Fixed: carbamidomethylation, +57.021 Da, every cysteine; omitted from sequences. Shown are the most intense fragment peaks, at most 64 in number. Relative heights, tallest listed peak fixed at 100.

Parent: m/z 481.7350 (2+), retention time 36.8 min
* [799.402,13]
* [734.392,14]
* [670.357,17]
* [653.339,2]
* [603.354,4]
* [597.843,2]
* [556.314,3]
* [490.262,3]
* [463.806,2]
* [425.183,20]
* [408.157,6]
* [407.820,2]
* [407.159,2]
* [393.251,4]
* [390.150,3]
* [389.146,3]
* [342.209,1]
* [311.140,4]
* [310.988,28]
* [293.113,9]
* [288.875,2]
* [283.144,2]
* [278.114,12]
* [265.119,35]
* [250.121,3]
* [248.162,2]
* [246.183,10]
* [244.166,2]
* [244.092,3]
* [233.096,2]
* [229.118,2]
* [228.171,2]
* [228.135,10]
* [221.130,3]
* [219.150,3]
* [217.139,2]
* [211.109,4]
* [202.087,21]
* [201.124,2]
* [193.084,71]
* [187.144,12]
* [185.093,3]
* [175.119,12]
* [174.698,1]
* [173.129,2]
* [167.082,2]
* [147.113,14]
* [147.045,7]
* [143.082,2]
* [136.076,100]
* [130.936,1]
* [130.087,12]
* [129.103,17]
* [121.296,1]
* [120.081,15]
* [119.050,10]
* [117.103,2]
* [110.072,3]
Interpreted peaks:
* 147.113 = y(1) +K
* 246.183 = y(2) +V
* 393.251 = y(3) +F
* 556.314 = y(4) +Y
* 670.357 = y(5) +N
* 799.402 = y(6) +E
* 293.113 = b(2) +YE
* 407.159 = b(3) +N
* 129.103 = y(1)-H2O
* 130.087 = y(1)-NH3
* 228.171 = y(2)-H2O
* 389.146 = b(3)-H2O
* 265.119 = a(2)
* 244.092 = int. EN
* 250.121 = int. NY-CO
* 278.114 = int. NY
* 283.144 = int. YF-CO
* 311.140 = int. YF
* 425.183 = int. NYF
* 120.081 = Imm-F
* 136.076 = Imm-Y
Best hit: YENYFVK (0.99)
Molecular formula: C47H63N9O13 | Share of listed intensity explained: 54% | Backbone bonds with an ion: 6 of 6 | Source protein: Glutamyl-tRNA(Gln) amidotransferase subunit A, mitochondrial (QRSL1, Q9H0R6) | Position in protein: 389-395 | Precursor neutral mass: 961.455 Da

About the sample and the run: Biological source: Homo sapiens. The fragmentation method was HCD.